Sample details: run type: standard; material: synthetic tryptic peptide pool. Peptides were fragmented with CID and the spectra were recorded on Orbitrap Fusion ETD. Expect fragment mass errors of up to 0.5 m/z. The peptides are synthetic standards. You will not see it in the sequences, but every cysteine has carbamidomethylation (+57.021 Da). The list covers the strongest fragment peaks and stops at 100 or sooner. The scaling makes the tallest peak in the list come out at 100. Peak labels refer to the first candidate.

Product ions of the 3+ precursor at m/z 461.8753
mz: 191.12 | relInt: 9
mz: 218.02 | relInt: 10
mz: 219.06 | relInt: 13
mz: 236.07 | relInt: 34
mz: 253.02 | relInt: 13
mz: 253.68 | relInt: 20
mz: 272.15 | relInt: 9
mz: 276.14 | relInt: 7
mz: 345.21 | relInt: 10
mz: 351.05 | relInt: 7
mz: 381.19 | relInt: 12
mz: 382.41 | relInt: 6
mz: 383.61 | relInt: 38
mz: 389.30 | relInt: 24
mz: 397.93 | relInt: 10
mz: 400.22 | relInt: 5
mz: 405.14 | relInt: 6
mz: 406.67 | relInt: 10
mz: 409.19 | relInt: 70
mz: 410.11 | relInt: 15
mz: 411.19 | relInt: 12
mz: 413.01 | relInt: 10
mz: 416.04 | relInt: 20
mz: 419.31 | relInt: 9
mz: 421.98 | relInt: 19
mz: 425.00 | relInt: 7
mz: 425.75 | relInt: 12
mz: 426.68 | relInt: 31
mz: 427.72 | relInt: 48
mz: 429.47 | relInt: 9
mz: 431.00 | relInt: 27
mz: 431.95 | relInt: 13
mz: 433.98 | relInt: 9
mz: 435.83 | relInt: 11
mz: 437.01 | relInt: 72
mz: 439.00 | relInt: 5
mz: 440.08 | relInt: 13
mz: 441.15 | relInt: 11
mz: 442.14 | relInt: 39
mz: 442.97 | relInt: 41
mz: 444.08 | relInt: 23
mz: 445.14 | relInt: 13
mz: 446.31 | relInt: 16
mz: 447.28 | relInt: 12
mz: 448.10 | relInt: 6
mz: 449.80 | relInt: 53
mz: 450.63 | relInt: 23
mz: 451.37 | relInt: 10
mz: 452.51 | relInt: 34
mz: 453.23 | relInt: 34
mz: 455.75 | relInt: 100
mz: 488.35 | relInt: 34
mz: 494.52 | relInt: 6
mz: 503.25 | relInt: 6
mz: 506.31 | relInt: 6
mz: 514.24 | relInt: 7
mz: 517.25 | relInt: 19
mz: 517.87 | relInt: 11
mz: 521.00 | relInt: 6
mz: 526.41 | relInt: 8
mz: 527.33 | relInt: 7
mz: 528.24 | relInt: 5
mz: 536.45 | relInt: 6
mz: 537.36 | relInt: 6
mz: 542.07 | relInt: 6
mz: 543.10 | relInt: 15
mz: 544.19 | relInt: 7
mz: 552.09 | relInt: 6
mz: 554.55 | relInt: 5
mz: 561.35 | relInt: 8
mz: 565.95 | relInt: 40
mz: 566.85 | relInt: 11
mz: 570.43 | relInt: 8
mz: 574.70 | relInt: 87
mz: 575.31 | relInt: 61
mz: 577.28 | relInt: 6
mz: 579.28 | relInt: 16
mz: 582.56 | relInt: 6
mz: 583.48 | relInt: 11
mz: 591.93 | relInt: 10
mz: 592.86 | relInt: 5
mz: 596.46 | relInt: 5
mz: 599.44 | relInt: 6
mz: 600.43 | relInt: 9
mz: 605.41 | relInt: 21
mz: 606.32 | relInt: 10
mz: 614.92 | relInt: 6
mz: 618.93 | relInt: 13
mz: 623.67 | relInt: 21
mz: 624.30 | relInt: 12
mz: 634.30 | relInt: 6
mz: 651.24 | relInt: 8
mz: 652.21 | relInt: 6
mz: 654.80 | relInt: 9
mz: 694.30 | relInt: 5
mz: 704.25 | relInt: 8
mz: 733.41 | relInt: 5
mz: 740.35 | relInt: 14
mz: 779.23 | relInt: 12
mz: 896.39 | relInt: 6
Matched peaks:
- 236.07: y2 +CG
- 351.05: y3 +D
- 514.24: y4 +Y
- 651.24: y5 +H
- 779.23: y6 +K
- 440.08: y7++ +V
- 488.35: y8++ +P
- 253.02: b2 +HD
- 409.19: b4 +GV
- 506.31: b5 +P
- 253.68: b5++
- 605.41: b6 +V
- 733.41: b7 +K
- 435.83: b8++ +H
- 517.25: b9++ +Y
- 574.70: b10++ +D
- 383.61: b10+++
- 654.80: b11++ +C
- 437.01: b11+++
- 218.02: y2-H2O
- 565.95: b10-H2O++ or y10++
- 410.11: b4 iso1
- 606.32: b6 iso1
Hits:
#1 HDGVPVKHYDCG 99%
Chemical formula: C59H86N18O19S | Calculated monoisotopic mass: 1382.6037 Da | Mass error: +0.2 ppm | Measured neutral mass: 1382.604 Da